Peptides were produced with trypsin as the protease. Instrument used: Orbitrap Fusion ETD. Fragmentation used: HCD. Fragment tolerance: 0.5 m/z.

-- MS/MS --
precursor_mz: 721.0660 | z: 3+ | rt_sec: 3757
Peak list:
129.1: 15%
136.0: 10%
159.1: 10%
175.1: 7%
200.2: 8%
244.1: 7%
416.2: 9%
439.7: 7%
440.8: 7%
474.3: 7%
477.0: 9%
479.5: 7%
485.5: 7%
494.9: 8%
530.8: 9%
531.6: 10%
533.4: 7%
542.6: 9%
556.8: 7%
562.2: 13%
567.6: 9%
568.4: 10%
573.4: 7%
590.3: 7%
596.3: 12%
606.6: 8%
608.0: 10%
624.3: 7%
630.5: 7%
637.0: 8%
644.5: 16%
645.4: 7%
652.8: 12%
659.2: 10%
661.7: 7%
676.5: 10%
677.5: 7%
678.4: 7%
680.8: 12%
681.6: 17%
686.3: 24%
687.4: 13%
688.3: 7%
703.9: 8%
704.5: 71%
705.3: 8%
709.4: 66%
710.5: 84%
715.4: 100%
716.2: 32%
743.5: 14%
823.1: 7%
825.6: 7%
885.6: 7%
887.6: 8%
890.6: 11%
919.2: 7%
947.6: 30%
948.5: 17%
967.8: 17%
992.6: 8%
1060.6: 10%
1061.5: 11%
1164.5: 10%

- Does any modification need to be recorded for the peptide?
  Yes, namely carbamidomethylation on C8.

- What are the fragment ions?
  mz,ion
175.1,y1
416.2,y3
644.5,y5
743.5,y6
890.6,y7
947.6,y8
474.3,y8^2
1060.6,y9
530.8,y9^2
967.8,y17^2
494.9,b9^2
608.0,b11^2
200.2,a2
715.4,prec-H2O^3
645.4,y5 13C
948.5,y8 13C

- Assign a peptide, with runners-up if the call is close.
  QVGNKTEC(cam)ALLGFVLDLKR
Chance of being right: 99%